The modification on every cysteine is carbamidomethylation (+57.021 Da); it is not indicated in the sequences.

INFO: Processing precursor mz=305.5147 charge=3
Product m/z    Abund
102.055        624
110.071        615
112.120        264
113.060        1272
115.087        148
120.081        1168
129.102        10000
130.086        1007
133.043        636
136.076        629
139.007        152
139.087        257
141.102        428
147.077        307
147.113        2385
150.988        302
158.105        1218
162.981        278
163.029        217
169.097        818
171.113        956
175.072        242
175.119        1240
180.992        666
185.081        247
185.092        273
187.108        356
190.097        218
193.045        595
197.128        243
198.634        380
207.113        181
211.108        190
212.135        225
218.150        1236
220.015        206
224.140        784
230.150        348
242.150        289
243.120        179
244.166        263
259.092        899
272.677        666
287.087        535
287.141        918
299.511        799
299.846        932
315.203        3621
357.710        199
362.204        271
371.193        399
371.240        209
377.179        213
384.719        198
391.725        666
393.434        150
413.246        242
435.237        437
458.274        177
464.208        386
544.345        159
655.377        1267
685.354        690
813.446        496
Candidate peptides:
* [Acetyl]-AKETKPAK (confidence 90%)
Elemental formula: C40H71N11O13
Calculated mass: 913.5233 Da
Precursor mass error: -1.1 ppm
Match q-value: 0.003
Precursor neutral mass: 913.522 Da
Order taken from the database: A1-K2, T4-K5
Fragment annotation: 129.102 is y1-18; 315.203 is y3; 147.113 is y1; 655.377 is y6-18; 218.150 is y2; 158.105 is y3^2; 130.086 is y1-17; 299.511 is precursor-18^3; 224.140 is b2-18; 272.677 is y5^2; 102.055 is immonium E; 371.193 is b3; 242.150 is b2; 384.719 is b7^2; 544.345 is y5

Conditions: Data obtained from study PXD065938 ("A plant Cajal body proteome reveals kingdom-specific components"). Sampled organism(s): Nicotiana benthamiana. Sample conditions: material: leaf nuclear fractions and isolated Cajal bodies; extract: fluorescence-activated sorted nuclei and particles, crosslink reversed; method: label-free, Orbitrap Exploris 480, top20 HCD; pooled peak list. The protease used was trypsin. The software merged each recognised isotope cluster into one peak at charge 1.